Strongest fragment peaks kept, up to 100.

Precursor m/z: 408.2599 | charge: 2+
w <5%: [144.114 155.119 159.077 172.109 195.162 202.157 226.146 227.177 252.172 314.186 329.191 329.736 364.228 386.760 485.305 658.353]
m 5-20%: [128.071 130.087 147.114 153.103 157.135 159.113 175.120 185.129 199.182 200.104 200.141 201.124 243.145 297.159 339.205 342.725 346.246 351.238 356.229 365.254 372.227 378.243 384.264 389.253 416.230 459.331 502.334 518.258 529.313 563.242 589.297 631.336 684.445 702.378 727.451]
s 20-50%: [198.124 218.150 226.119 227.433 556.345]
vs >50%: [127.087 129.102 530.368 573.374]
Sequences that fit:
#1 K[Carbamyl]AAKVQK: weak, 40%
#2 ALERAKK: very weak, 5%
Neutral mass: 814.505 Da
Assignments, taking the likeliest candidate: 129.102 y1-H2O+, 130.087 y1-NH3+, 144.114 a1+, 147.114 y1+, 226.119 b2-NH3+, 243.145 b2+, 297.159 b3-NH3+, 314.186 b3+, 356.229 y3-H2O+, 485.305 y4-NH3+, 502.334 y4+, 556.345 y5-NH3+, 573.374 y5+

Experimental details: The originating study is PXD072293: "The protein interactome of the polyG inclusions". Taxon: Homo sapiens. Experimental condition: strain: HEK293T; material: cells; genotype: nuclear polyG-EGFP overexpression; treatment: transfection with polyG-EGFP plasmid; time: 48 hours post transfection; extract: purified sarcosyl-insoluble inclusion fraction. Digest: trypsin. The spectra come from timsTOF Pro, and fragmentation was by HCD.